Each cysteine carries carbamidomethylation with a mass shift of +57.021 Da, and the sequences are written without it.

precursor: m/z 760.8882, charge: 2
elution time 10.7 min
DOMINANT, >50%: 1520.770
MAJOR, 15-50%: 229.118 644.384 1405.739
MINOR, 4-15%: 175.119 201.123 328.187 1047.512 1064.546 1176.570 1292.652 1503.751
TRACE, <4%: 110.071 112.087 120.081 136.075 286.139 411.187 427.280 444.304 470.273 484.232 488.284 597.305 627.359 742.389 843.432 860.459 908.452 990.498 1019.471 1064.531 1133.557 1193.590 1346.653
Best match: DLVEGFTDAEIRR, 0.99
Formula: C65H105N19O23; Mass error: -0.8 ppm; Explained intensity: 92%; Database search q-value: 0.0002; Measured neutral mass: 1519.762 Da
Fragment annotation: 1520.770 = precursor; 1405.739 = y12; 229.118 = b2; 644.384 = y5; 1064.546 = y9; 201.123 = a2; 175.119 = y1; 1047.512 = y9-NH3; 1176.570 = y10-NH3; 1292.652 = y11; 328.187 = b3; 1193.590 = y10; 843.432 = y7-NH3; 444.304 = y3; 742.389 = y6-NH3; 597.305 = y10 2+; 860.459 = y7; 1346.653 = b12; 627.359 = y5-NH3; 470.273 = AEIR internal; 990.498 = y8-NH3; 120.081 = Imm-F; 286.139 = VEG internal; 112.087 = Imm-R-NH3; 427.280 = y3-NH3

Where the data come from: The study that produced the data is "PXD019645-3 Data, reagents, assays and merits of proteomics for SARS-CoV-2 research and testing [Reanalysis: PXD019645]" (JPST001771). Sample conditions: material: cells. Proteolysis was carried out with trypsin. Acquisition instrument: Orbitrap Fusion Lumos.